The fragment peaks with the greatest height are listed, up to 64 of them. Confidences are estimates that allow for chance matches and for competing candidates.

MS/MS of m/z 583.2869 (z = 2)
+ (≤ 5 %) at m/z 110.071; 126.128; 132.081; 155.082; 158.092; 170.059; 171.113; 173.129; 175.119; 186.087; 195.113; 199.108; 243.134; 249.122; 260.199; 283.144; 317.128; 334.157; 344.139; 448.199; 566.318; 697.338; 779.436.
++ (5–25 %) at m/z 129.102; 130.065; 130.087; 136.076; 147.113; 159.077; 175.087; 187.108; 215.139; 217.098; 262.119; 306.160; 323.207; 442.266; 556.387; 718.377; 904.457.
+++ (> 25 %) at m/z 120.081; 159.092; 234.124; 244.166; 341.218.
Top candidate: NFWFETPPK 99%
Calculated mass: 1164.5604 Da | Mass error: -1.0 ppm | Matched intensity: 73% | Bonds covered: 6 of 8 | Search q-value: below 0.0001 | Observed mass: 1164.559 Da
Peak identities: {"imm(F)": 120.081, "y1-H2O": 129.102, "y1-NH3": 130.087, "y1": 147.113, "imm(W)": 159.092, "int TP-CO": 171.113, "int PP": 195.113, "int TP": 199.108, "a2": 234.124, "y2": 244.166, "b2": 262.119, "int FW-CO": 306.160, "y3-H2O": 323.207, "int FW": 334.157, "y3": 341.218, "y4": 442.266, "b3": 448.199, "y6": 718.377, "y7": 904.457}

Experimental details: This sample is of Solanum lycopersicum origin. The peptides result from digestion with trypsin. The mass spectrometer used for acquisition was Q Exactive.